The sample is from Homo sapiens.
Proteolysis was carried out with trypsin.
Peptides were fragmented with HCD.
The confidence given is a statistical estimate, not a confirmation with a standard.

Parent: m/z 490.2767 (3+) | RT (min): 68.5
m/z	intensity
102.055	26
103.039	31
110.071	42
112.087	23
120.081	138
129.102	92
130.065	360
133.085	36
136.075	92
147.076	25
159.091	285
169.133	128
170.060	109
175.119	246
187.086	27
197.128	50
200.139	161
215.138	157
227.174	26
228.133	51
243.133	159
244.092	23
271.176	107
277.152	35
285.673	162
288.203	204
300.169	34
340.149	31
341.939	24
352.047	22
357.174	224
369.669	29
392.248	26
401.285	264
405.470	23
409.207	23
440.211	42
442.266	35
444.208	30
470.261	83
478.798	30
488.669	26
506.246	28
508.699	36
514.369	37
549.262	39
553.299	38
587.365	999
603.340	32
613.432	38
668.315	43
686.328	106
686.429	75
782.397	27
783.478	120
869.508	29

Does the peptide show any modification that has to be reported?
No modification to report.

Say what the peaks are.
102.055 immonium E; 112.087 immonium R-NH3; 159.091 immonium W; 169.133 internal PV-CO; 175.119 y1; 197.128 internal PV; 200.139 internal NI-CO; 215.138 a2; 227.174 internal LL; 228.133 internal NI; 243.133 b2; 244.092 internal EN; 271.176 y2-NH3; 285.673 y4-NH3++; 288.203 y2; 300.169 internal WL; 340.149 b3-NH3; 357.174 b3; 392.248 y6++; 401.285 y3; 442.266 a4; 444.208 internal NITD; 470.261 b4; 553.299 b5-H2O; 587.365 y4; 668.315 b6-H2O; 686.328 b6; 686.429 y5; 783.478 y6

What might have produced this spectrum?
LENITDPVWLLR
ID confidence: 99%
Alternatives: none in contention

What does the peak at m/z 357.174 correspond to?
The annotation at m/z 357.174 is b3, which stands for the first 3 residues (LEN), charge 1+.

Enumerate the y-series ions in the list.
y1, y2, y3, y4, y5 and y6.

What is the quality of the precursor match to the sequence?
Expected m/z 490.2768; deviation -0.2 ppm.